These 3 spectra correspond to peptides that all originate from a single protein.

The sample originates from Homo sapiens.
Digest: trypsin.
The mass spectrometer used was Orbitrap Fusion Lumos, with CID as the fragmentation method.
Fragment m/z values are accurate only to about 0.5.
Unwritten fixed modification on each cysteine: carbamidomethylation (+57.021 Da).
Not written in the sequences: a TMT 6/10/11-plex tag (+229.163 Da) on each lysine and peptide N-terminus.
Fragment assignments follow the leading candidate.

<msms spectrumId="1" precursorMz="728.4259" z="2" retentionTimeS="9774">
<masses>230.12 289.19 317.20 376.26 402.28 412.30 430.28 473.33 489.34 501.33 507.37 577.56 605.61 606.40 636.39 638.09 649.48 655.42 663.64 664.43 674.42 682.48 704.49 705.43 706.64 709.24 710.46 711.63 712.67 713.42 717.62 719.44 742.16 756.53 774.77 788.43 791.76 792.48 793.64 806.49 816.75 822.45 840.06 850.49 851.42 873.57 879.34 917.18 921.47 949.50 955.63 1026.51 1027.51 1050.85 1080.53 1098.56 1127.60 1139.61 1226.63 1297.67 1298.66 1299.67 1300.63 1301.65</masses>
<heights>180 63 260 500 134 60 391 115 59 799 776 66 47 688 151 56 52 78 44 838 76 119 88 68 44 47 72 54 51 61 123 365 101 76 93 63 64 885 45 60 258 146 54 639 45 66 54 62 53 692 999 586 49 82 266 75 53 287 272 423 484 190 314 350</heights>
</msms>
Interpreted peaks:
* 955.63 = y5
* 792.48 = y4
* 664.43 = b4
* 501.33 = b3
* 507.37 = y2
* 949.50 = b6
* 606.40 = y3
* 850.49 = b5
* 1026.51 = y6
* 376.26 = y1
* 430.28 = b2
* 719.44 = prec-H2O++
* 1139.61 = y7
* 1080.53 = b7
* 317.20 = b1
* 636.39 = a4
* 822.45 = a5
* 402.28 = a2
* 473.33 = a3
* 289.19 = a1
* 412.30 = b2-H2O
* 489.34 = y2-H2O
* 921.47 = a6
* 1027.51 = y6 13C
* 793.64 = y4 13C
* 851.42 = b5 13C
Call: SLAYWVMK [0.99]

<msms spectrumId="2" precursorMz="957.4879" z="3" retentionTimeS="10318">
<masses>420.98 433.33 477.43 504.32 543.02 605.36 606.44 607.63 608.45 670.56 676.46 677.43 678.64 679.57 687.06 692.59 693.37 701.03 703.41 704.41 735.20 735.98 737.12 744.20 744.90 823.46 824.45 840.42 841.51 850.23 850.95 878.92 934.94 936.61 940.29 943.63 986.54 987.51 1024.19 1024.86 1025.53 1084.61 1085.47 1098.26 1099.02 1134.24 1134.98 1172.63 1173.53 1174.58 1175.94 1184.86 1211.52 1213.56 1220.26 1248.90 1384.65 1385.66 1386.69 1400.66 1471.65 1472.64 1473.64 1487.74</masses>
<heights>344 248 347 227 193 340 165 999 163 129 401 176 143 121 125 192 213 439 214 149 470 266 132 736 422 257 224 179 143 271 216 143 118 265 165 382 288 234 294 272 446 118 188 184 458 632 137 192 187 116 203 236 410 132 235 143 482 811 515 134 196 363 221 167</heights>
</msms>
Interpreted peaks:
* 607.63 = b9++
* 744.20 = b11++
* 1134.24 = y18++
* 1384.65 = y11
* 676.46 = y5
* 477.43 = b7++
* 420.98 = b6++
* 605.36 = y4
* 986.54 = y7
* 850.23 = b13++
* 823.46 = y6
* 433.33 = y2
* 504.32 = y3
* 703.41 = b5
* 1471.65 = y12
* 543.02 = b8++
* 1172.63 = y9
* 1098.26 = b17++
* 840.42 = b6
* 677.43 = y5 13C
* 606.44 = y4 13C
* 878.92 = b14++
* 1213.56 = b9
* 1084.61 = b8 or y17++
Call: TSVSVHLMEWSPDGEYFATAGK [0.99]

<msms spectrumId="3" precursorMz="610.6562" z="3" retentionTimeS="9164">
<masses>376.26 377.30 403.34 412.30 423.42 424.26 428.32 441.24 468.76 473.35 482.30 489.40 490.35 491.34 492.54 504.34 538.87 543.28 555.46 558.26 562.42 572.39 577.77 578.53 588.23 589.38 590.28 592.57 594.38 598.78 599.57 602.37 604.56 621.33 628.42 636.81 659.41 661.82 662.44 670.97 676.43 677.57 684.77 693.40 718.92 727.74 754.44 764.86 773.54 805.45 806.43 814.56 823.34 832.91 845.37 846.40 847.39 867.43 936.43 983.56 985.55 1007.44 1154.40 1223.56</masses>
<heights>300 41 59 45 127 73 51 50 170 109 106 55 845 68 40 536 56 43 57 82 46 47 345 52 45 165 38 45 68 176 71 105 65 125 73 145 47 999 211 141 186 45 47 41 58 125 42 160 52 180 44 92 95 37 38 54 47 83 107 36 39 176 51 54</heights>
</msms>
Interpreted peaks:
* 661.82 = b10-H2O++
* 490.35 = y2
* 504.34 = b7++
* 577.77 = b8++
* 376.26 = y1
* 676.43 = y4
* 805.45 = b5 or y5-H2O
* 1007.44 = b7
* 468.76 = b6++
* 589.38 = y3
* 670.97 = b10++
* 621.33 = b9++
* 473.35 = y2-NH3
* 936.43 = b6
* 823.34 = y5
* 491.34 = y2 13C
* 1223.56 = b9-H2O
* 428.32 = b2-H2O
* 572.39 = y3-NH3
* 659.41 = y4-NH3
* 677.57 = y4 13C
* 412.30 = y5++
* 543.28 = b3-H2O
* 377.30 = y1 13C
* 590.28 = y3 13C
Call: ESDMIMAFSVNK [0.99]

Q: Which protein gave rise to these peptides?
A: DmX-like protein 2 (DMXL2, Q8TDJ6).